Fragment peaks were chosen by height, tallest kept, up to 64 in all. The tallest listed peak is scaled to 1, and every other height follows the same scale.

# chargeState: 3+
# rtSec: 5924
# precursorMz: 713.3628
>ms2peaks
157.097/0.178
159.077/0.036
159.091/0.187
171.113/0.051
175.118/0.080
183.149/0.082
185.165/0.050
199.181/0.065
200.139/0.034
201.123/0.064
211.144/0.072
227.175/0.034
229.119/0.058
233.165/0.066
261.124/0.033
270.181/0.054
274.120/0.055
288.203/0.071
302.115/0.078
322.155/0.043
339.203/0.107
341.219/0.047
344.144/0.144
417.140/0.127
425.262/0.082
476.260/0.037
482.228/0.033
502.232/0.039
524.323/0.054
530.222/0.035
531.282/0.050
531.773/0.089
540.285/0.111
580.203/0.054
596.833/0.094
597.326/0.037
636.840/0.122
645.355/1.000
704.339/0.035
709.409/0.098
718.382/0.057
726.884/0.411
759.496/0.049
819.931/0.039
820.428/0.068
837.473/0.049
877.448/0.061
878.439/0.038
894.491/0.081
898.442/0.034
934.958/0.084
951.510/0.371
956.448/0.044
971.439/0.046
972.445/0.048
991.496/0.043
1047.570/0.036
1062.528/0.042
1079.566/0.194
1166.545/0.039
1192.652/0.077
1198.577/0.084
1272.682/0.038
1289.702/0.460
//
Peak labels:
157.097 → b2
159.091 → immonium W
175.118 → y1
183.149 → internal PL-CO
201.123 → internal LD-CO
211.144 → internal PL
229.119 → internal LD
261.124 → internal YP
270.181 → b3
274.120 → internal DW-CO
288.203 → y2
302.115 → internal DW
339.203 → internal PLQ
344.144 → internal LDD
417.140 → internal DDW
425.262 → y3
476.260 → y9 2+
482.228 → b5-H2O
524.323 → y4
530.222 → internal LDDW
531.773 → y10-NH3 2+
540.285 → y10 2+
580.203 → internal DDWY
596.833 → y11 2+
636.840 → y12-NH3 2+
645.355 → y12 2+
709.409 → y6
718.382 → y13-NH3 2+
726.884 → y13 2+
819.931 → y14 2+
820.428 → y7-NH3
837.473 → y7
877.448 → y15 2+
894.491 → y8
934.958 → y16 2+
951.510 → y9
991.496 → y17 2+
1062.528 → y10-NH3
1079.566 → y10
1192.652 → y11
1272.682 → y12-NH3
1289.702 → y12
Match: GVLDDWYPLQGGQGQVHLR (confident)
Molecular formula: C96H144N28O28 | Theoretical neutral mass: 2137.0705 Da | Precursor error: -1.8 ppm | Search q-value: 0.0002 | Specificity: one end was not made by the enzyme | Stretches of unproven order: G1-V2, G14-Q15

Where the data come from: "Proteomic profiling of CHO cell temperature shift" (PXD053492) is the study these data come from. This one is from Cricetulus griseus. The sample: strain: CHO-K1 (monoclonal antibody producing); material: cells; medium: SFM-II; treatment: temperature shift to 31 °C. Digestion protease: trypsin. Mass spectrometer: Orbitrap Eclipse. Fragmentation method: HCD.